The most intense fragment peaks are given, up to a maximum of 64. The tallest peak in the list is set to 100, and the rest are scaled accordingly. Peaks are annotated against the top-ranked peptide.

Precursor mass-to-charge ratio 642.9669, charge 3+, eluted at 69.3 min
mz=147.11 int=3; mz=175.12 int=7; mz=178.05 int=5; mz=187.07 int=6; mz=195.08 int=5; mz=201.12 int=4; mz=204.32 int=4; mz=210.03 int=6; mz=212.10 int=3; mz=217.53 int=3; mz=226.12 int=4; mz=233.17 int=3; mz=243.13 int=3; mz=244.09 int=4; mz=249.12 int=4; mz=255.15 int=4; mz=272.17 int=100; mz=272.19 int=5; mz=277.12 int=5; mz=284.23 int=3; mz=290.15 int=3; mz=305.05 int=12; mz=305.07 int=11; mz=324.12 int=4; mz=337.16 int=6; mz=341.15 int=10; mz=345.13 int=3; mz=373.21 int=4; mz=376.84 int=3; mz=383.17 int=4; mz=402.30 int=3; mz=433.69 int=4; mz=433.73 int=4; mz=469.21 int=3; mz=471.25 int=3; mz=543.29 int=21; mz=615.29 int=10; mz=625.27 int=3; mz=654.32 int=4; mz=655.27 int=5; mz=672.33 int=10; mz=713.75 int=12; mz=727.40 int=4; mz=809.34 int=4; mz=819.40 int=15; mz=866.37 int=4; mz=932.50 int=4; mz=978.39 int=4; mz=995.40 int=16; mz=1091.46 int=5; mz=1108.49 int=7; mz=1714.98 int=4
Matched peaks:
| m/z | ion |
|---|---|
| 175.12 | y1 |
| 272.17 | y2 |
| 543.29 | y5 |
| 672.33 | y6 |
| 819.40 | y7 |
| 212.10 | b2 |
| 341.15 | b3 |
| 809.34 | b7 |
| 866.37 | b8 |
| 995.40 | b9 |
| 1108.49 | b10 |
| 255.15 | y2-NH3 |
| 654.32 | y6-H2O |
| 615.29 | y11-NH3 2+ |
| 195.08 | b2-NH3 |
| 324.12 | b3-NH3 |
| 978.39 | b9-NH3 |
| 1091.46 | b10-NH3 |
| 187.07 | int. GE |
| 226.12 | int. PQ |
| 243.13 | int. EL |
| 244.09 | int. QD |
| 249.12 | int. FQ(deam)-CO |
| 277.12 | int. FQ(deam) |
| 655.27 | int. PQDQGE |
Matches:
#1 NPEPQDQGELFQ(deam)GVDPR (near certain)
Calculated monoisotopic mass: 1925.8755 Da | Mass error: +1.7 ppm | Share of listed intensity explained: 68% | Protein match: Neurosecretory protein VGF (Vgf, Q0VGU4) | Protein's organism: Mus musculus

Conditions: Taxon: Mus musculus. The study tests how amyloid pathology in the 5xFAD Alzheimer's disease mouse model changes the cerebrospinal fluid proteome, using an improved CSF collection method. CSF from 7-month-old 5xFAD mice and wild-type littermates (n = 5 each) was analysed by label-free LC-MS/MS with both data-dependent and data-independent acquisition. The protein sample was treated with trypsin for digestion. Which instrument and fragmentation? Q Exactive HF and HCD.